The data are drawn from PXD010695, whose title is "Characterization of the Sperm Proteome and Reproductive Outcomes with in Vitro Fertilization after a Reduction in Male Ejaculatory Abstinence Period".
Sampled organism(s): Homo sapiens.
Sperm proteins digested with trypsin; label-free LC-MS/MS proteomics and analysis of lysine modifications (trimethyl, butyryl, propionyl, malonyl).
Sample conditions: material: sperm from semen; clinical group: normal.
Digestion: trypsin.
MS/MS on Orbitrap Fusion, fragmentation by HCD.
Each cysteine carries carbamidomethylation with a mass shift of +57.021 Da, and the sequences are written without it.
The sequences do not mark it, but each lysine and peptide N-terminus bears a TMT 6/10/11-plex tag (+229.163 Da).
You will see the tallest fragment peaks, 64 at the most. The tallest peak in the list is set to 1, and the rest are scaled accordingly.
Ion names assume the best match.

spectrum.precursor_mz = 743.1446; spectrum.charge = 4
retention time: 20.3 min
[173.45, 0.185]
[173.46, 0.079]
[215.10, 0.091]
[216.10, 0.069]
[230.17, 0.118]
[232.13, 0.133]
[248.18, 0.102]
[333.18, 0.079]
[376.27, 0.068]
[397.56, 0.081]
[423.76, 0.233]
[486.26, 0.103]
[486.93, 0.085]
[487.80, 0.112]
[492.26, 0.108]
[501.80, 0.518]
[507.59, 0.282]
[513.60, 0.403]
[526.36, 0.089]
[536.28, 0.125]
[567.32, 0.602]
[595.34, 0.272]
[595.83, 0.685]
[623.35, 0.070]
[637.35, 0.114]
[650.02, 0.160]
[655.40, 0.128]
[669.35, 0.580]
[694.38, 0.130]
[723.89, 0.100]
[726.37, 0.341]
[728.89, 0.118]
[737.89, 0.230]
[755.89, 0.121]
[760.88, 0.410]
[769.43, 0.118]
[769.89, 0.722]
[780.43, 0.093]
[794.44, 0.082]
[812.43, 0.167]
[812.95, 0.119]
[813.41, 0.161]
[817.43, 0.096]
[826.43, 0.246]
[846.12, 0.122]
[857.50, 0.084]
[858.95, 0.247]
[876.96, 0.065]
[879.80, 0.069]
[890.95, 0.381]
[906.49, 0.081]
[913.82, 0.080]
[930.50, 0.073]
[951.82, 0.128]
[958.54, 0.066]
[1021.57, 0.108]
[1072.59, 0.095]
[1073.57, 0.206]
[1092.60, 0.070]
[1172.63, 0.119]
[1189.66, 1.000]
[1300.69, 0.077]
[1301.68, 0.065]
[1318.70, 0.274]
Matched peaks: y2 +NV at 232.13 | y3 +T at 333.18 | y7 at 1021.57 | y8 +A at 1092.60 | y9 +P at 1189.66 | y9^2 at 595.34 | y10 +E at 1318.70 | b4^2 at 423.76 | b6^2 +GV at 501.80 | b7^2 +M at 567.32 | b8^2 +G at 595.83 | b9^2 +M(ox) at 669.35 | b10^2 +N at 726.37 | b11^2 +S at 769.89 | b12^2 +I at 826.43 | b13^2 +E at 890.95 | b16^3 +PAK at 769.43 | b17^3 +E at 812.43 | b18^3 +T at 846.12 | b19^3 +T at 879.80 | y2-17 at 215.10 | y10-18 at 1300.69 | y10-17 at 1301.68 | b11-18^2 at 760.88 | b12-18^2 at 817.43 | int. TN at 216.10 | int. PAK at 526.36 | int. EPAK at 655.40 | cleaved tag at 230.17
First choice: SGKDGVMGM(ox)NSIEPAKETTTNV, strong, 95%
Modifications: oxidation on M9
Formula: C116[13C]12H216N29[15N]3O43S2
Monoisotopic mass: 2968.5454 Da
Precursor error: +1.3 ppm
Bond coverage: 16 of 21
Protein's organism: Homo sapiens
Observed mass: 2968.549 Da